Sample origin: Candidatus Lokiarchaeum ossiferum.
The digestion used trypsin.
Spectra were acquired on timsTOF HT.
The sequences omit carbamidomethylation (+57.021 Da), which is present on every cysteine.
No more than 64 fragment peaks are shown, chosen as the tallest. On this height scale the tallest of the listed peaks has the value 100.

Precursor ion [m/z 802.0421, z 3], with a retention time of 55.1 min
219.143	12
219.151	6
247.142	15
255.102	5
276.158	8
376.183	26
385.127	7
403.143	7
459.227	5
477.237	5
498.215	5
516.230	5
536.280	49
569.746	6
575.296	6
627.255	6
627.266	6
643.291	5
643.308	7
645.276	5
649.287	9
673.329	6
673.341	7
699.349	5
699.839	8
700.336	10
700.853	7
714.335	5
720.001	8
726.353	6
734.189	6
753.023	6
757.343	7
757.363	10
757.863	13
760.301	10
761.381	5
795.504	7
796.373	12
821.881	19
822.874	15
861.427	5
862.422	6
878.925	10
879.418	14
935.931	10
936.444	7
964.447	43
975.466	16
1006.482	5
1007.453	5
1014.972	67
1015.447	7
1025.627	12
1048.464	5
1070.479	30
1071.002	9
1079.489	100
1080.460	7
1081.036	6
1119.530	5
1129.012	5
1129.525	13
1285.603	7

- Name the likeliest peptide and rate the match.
  FVETGDIEDIFYNTSHPYTR (99%)

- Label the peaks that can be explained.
  a2 219.151, b2 247.142, b3 376.183, b4-H2O 459.227, b4 477.237, y4 536.280, y10++ 643.308, b6 649.287, y5 673.341, y11++ 699.839, y11++ M+1 700.336, y18+++ 720.001, y19+++ 753.023, y12++ 757.363, y12++ M+1 757.863, parent-NH3+++ 796.373, y13++ 821.881, y7 861.427, y15++ 935.931, y16++ 964.447, y8 975.466, y17++ 1014.972, y18-H2O++ 1070.479, y18++ 1079.489, b10 1119.530, y19++ 1129.012, y10 1285.603